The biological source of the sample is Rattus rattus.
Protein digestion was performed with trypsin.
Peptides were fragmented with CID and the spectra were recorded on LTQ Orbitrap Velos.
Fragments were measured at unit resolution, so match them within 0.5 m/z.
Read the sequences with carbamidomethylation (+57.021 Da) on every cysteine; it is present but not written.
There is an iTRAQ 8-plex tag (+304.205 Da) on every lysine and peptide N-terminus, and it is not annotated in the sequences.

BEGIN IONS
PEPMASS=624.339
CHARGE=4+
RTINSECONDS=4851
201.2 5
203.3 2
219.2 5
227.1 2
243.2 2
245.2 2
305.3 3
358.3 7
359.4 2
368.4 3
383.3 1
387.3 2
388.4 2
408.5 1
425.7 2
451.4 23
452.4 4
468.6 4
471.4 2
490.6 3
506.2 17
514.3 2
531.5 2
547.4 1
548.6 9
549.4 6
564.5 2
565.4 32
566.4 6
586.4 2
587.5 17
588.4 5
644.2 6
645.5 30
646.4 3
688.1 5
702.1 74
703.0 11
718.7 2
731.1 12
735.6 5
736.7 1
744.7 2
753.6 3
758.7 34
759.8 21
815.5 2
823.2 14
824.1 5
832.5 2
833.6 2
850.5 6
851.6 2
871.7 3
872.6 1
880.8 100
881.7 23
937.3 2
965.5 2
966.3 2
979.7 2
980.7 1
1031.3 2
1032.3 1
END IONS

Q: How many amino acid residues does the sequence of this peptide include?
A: Length: 16 residues.

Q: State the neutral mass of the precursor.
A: By the relation M = (m/z − 1.00728) × 4, M is 2493.327 Da.

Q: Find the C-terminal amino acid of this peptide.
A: Lysine, written K.

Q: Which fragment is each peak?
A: 451.4 -> y1 +K, 565.4 -> y2 +N, 735.6 -> y4 +IG, 368.4 -> y4^2+, 850.5 -> y5 +D, 425.7 -> y5^2+, 815.5 -> b4, 645.5 -> b8^2+, 702.1 -> b9^2+ +L, 758.7 -> b10^2+ +L, 823.2 -> b11^2+ +E, 880.8 -> b12^2+ +D, 452.4 -> y1 isotope, 566.4 -> y2 isotope, 736.7 -> y4 isotope, 851.6 -> y5 isotope

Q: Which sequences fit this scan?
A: HLM[Oxidation]LPDFDLLEDIGNK
ID confidence: 0.99
Could also be: none found

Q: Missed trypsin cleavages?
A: The peptide contains none.